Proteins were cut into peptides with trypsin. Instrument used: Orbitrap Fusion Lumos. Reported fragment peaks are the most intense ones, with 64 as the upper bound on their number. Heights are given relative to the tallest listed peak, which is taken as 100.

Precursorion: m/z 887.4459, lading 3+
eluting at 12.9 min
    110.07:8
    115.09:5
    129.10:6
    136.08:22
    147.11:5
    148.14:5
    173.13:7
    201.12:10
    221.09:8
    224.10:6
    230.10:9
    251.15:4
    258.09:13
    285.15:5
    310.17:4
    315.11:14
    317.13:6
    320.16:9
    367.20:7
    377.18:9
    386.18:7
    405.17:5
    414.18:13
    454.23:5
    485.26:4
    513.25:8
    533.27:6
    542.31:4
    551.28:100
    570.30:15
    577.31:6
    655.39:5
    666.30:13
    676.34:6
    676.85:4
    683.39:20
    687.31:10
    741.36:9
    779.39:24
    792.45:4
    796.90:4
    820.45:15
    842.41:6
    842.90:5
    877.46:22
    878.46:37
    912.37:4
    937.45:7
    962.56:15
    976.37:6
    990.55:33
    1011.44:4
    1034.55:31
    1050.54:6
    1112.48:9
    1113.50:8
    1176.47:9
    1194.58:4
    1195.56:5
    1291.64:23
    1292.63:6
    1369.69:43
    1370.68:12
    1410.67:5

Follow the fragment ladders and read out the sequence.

The 3+ precursor at m/z 887.4459 corresponds to a neutral mass of 2659.316 Da.

y series, read from the C-terminus, starting from water plus a proton (19.018):
y1 147.11: +128.09 = K
y2 310.17: +163.06 = Y
y3 367.20: +57.03 = G
y4 454.23: +87.03 = S
y5 551.28: +97.05 = P
y6 666.30: +115.02 = D
y7 779.39: +113.09 = L/I
y8 878.46: +99.07 = V
y 1034.55: +156.09 = maybe R, or G + V; order not shown
y 1194.58: +160.03 = C(+57.02)
y 1291.64: +97.06 = P
Beyond the last y ion, up to the whole peptide (MH+): 1368.68 = a gap that this step does not resolve

The b series goes from the N-terminus, and its starting value is a proton (1.007):
b2 221.09: +220.08 = maybe G + Y; order not shown
b3 320.16: +99.07 = V
b5 570.30: +250.14 = maybe H + L/I; order not shown
b6 683.39: +113.09 = L/I
b7 820.45: +137.06 = H
b8 877.46: +57.01 = G
b9 990.55: +113.09 = L/I
b 1369.69: +379.14 = a gap that this step does not resolve

These steps get as far as (220.08 Da)V(250.14 Da)LHGL(379.14 Da)PC[Carbamidomethyl](156.09 Da)VLDPSGYK, leaving the gaps open. Read L as L or I.

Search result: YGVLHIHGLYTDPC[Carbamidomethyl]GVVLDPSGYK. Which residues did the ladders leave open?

Gap 220.08 -> YG (220.085)
Gap 250.14 -> LH (250.143)
Gap 379.14 -> YTD (379.138)
Gap 156.09 -> GV (156.090)
Total: 2659.310 Da calculated, 2659.316 Da from the precursor.

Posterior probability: 0.99
Annotation:
mz,ion
147.11,y1
310.17,y2
367.20,y3
454.23,y4
551.28,y5
666.30,y6
779.39,y7
878.46,y8
1034.55,y10
1194.58,y11
1291.64,y12
221.09,b2
320.16,b3
570.30,b5
683.39,b6
820.45,b7
877.46,b8
990.55,b9
577.31,b10^2+
1369.69,b12
842.41,b15^2+
129.10,y1-18
533.27,y5-18
676.34,b12-18^2+
542.31,a5
655.39,a6
792.45,a7
962.56,a9
230.10,int PC[Carbamidomethyl]-28
251.15,int LH
258.09,int PC[Carbamidomethyl]
315.11,int PC[Carbamidomethyl]G
317.13,int C[Carbamidomethyl]GV
414.18,int PC[Carbamidomethyl]GV
513.25,int PC[Carbamidomethyl]GVV
110.07,immonium H
136.08,immonium Y